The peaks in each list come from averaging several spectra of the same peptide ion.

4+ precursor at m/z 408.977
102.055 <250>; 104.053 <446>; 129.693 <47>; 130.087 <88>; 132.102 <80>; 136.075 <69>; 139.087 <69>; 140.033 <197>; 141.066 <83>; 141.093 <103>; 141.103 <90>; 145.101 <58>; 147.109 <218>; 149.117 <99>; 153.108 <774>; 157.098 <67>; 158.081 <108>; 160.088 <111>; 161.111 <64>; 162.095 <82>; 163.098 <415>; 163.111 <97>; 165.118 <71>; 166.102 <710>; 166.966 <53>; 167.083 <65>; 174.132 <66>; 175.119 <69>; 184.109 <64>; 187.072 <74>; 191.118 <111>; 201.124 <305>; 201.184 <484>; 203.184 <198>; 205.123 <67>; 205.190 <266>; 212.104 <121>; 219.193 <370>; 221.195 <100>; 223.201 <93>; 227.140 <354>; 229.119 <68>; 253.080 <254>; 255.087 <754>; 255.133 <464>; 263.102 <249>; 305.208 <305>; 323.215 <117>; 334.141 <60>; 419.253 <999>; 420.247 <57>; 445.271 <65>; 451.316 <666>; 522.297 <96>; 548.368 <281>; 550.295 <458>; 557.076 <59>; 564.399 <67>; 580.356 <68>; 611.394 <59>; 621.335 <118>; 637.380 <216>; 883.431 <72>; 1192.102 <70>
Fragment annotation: y1+ +K[iTRAQ8plex] (451.32), y2+ +E (580.36), y3+ +G (637.38), b1+ +[iTRAQ8plex]-N (419.25), b2+ +M (550.30), b3+ +A (621.34), b5+ +FD (883.43), a2+ (522.30), internal AFD (334.14), Imm-E (102.06), Imm-M (104.05), intact tag (305.21)
Best candidate: [iTRAQ8plex]-NMAFDLGEK[iTRAQ8plex]
Certainty: confident
Modifications: an iTRAQ 8-plex tag on the N-terminus and an iTRAQ 8-plex tag on K9 | Formula: C58[13C]14H117N17[15N]2O21S | Theoretical neutral mass: 1631.8803 Da | Protein: 7alpha-hydroxysteroid dehydrogenase (hdhA, P0AET8) | Position in protein: 172-180 | Protein's organism: Escherichia coli | Order not shown by the fragments: F4-D5

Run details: Sample species: Escherichia coli. Fragmentation used: HCD.